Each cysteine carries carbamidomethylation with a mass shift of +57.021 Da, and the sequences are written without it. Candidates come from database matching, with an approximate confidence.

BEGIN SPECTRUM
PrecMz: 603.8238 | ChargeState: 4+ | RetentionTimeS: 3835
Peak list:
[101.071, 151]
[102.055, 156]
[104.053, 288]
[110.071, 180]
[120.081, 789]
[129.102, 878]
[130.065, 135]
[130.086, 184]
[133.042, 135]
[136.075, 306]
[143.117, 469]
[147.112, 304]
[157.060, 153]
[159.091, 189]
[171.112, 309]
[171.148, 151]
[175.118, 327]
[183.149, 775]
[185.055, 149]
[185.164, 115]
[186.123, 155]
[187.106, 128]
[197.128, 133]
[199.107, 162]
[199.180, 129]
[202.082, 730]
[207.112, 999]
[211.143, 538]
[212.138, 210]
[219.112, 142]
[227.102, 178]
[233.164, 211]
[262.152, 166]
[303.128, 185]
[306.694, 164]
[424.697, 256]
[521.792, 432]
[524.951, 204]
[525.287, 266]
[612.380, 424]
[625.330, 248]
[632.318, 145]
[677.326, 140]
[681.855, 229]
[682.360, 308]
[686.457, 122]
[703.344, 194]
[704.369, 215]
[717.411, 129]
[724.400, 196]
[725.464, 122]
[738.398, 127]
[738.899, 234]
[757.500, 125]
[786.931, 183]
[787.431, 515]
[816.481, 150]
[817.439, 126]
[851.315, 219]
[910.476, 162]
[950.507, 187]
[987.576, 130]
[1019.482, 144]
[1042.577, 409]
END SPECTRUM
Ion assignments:
147.112: y1 +K
717.411: y6
816.481: y7 +V
1042.577: y9 +PE
521.792: y9²⁺
524.951: y14³⁺
950.507: y17²⁺ +LVD
202.082: b2 +SN
303.128: b3 +T
129.102: y1-H2O
130.086: y1-NH3
185.055: b2-NH3
102.055: Imm-E
104.053: Imm-M
525.287: y14³⁺+i
Ranking:
- SNTPILVDGKDVMPEVN[+0.9840]KVLDK, highly likely
PTMs: deamidation on N17
Calculated monoisotopic mass: 2411.2618 Da
Explained intensity: 28%
Backbone bonds with an ion: 8 of 21
Source protein: Glucose-6-phosphate isomerase (GPI, P06744)
Position in protein: 107-128
Protein's organism: Homo sapiens
Precursor neutral mass: 2411.266 Da
Residues whose order the peaks leave open: S1-N2, P4-I5, L6-D8, G9-M13, P14-E15, N17-D21

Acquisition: Sample: Homo sapiens. Recorded for this sample: material: ejaculated spermatozoa. The digest was prepared with trypsin. Fragmented using HCD.